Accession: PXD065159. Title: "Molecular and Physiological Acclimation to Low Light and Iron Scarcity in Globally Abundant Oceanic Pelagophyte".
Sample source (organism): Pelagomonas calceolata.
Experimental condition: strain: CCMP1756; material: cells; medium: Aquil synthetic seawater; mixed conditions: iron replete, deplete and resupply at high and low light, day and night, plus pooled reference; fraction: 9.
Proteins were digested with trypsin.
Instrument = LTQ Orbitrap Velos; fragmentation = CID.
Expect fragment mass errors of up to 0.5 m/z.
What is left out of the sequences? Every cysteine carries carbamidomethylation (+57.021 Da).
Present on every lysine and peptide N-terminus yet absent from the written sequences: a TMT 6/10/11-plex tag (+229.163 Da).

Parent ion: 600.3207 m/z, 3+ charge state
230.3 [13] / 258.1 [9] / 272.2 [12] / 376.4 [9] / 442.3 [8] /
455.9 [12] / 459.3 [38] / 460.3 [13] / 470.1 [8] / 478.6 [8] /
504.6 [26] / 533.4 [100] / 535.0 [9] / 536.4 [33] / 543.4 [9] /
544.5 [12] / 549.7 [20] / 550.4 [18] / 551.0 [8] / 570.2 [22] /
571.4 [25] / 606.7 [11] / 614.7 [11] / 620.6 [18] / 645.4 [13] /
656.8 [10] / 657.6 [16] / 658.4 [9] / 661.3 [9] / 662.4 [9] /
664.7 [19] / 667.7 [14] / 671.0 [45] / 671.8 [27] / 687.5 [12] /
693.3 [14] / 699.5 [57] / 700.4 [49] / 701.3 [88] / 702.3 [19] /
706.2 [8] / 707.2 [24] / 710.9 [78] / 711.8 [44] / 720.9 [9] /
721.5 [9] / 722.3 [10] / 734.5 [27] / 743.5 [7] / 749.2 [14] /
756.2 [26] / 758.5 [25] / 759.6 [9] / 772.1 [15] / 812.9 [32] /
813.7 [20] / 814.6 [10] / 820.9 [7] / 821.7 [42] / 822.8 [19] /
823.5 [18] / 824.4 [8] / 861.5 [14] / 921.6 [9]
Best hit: ERFLYCIEGINR
Chance of being right: 99%
Not ruled out: n/a
Modified residues: only the fixed ones | Elemental formula: C77[13C]4H128N21[15N]O22S | Calculated monoisotopic mass: 1797.9399 Da | Mass error: +0.2 ppm | Matched intensity: 31% | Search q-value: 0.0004
Peaks accounted for: 230.3 (y4^2); 258.1 (b2^2); 442.3 (y4-17); 459.3 (y4); 460.3 (y4 iso1); 470.1 (b5^2); 549.7 (b6^2); 645.4 (b3-17); 662.4 (b3); 671.0 (b8^2); 699.5 (b9^2); 701.3 (y6); 702.3 (y6 iso1); 720.9 (y11^2); 756.2 (b10^2); 812.9 (b11^2); 861.5 (y7)